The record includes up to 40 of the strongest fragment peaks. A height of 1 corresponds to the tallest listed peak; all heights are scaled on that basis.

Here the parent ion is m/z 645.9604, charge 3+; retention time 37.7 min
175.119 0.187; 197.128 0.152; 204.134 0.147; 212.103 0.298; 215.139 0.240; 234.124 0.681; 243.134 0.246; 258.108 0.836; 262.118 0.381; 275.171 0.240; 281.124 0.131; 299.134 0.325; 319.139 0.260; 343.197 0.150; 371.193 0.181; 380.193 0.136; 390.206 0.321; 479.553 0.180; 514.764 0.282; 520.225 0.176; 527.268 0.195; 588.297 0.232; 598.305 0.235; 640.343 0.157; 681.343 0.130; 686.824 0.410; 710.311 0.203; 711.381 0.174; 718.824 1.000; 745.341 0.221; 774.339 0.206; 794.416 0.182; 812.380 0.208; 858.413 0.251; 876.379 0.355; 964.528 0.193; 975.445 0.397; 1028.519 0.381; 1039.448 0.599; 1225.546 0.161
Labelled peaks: y1+ at 175.12; y4+ at 390.21; y5+ at 527.27; y6+ at 598.31; y7+ at 745.34; y8+ at 876.38; y9+ at 1039.45; y9++ at 520.23; y11+ at 1225.55; y13++ at 718.82; b3+ at 258.11; b4+ at 371.19; y7-CH4SO+ at 681.34; y8-CH4SO+ at 812.38; y9-CH4SO+ at 975.45; y13-CH4SO++ at 686.82; y13-NH3++ at 710.31; y14-H2O++ at 774.34; a4+ at 343.20; internal PN at 212.10; internal EL-CO at 215.14; internal EL at 243.13; internal PNS-H2O at 281.12; internal PNS at 299.13
Candidates: {"GAELEPNSVYMM[Oxidation]AHSGAR": "98%"}
Modifications: oxidation on M12; Monoisotopic mass: 1934.8615 Da; Mass error: -1.1 ppm; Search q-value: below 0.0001; Protein match: DNA-directed RNA polymerase subunit beta' (rpoC, A1B017); Location: 711-728; Order not shown by the fragments: G1-E3, P6-N7, S8-V9, S15-A17
Further peaks fit a co-eluting peptide: NFGIM[Oxidation]AHIDAGK, 2+, precursor 645.32. Ions: y2+ at 204.13; b2+ at 262.12; y3+ at 275.17; b3+ at 319.14; y6+ at 640.34; y7+ at 711.38; y8+ at 858.41; y10+ at 1028.52

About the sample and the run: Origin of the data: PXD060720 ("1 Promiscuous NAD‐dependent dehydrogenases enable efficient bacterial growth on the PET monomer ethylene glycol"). Sample species: Paracoccus denitrificans SD1. The peptides result from digestion with trypsin. Instrument: Orbitrap Exploris 480 (fragmentation by HCD).